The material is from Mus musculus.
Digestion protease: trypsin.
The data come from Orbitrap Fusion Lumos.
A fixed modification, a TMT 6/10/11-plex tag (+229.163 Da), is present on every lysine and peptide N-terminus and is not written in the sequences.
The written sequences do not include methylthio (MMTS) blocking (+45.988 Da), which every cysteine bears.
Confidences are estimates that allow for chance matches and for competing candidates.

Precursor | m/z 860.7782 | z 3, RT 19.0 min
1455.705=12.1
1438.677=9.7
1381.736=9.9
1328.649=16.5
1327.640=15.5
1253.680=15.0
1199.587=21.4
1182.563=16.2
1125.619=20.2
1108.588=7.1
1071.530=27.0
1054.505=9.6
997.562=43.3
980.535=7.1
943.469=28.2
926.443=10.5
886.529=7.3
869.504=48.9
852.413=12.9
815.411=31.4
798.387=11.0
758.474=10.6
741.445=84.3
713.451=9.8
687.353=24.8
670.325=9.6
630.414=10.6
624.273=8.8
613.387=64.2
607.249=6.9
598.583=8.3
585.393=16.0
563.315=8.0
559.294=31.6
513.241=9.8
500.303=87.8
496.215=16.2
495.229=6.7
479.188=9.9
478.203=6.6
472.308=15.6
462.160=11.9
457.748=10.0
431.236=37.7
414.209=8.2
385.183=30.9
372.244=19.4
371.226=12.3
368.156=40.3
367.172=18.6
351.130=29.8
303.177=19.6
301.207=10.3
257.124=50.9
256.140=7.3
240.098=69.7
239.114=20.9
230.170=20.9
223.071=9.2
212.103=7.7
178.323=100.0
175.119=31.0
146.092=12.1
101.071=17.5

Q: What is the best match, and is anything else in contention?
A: AAQLQQQQQQQQQQQQQQR [confident, 99%]

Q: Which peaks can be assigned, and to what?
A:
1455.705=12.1 y11
1438.677=9.7 y11-NH3
1381.736=9.9 b10
1328.649=16.5 y10+i
1327.640=15.5 y10
1253.680=15.0 b9
1199.587=21.4 y9
1182.563=16.2 y9-NH3
1125.619=20.2 b8
1108.588=7.1 b8-NH3
1071.530=27.0 y8
1054.505=9.6 y8-NH3
997.562=43.3 b7
980.535=7.1 b7-NH3
943.469=28.2 y7
926.443=10.5 y7-NH3
886.529=7.3 none
869.504=48.9 b6
852.413=12.9 none
815.411=31.4 y6
798.387=11.0 y6-NH3
758.474=10.6 none
741.445=84.3 b5
713.451=9.8 a5
687.353=24.8 y5
670.325=9.6 y5-NH3
630.414=10.6 none
624.273=8.8 none
613.387=64.2 b4
607.249=6.9 none
598.583=8.3 none
585.393=16.0 a4
563.315=8.0 none
559.294=31.6 y4
513.241=9.8 QQQQ internal
500.303=87.8 b3
496.215=16.2 none
495.229=6.7 none
479.188=9.9 none
478.203=6.6 none
472.308=15.6 a3
462.160=11.9 none
457.748=10.0 none
431.236=37.7 y3
414.209=8.2 y3-NH3
385.183=30.9 QQQ internal
372.244=19.4 b2
371.226=12.3 none
368.156=40.3 none
367.172=18.6 none
351.130=29.8 none
303.177=19.6 y2
301.207=10.3 b1
257.124=50.9 QQ internal
256.140=7.3 none
240.098=69.7 none
239.114=20.9 none
230.170=20.9 whole tag
223.071=9.2 none
212.103=7.7 none
178.323=100.0 none
175.119=31.0 y1
146.092=12.1 none
101.071=17.5 immonium Q

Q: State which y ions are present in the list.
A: y1, y2, y3, y4, y5, y6, y7, y8, y9, y10 and y11.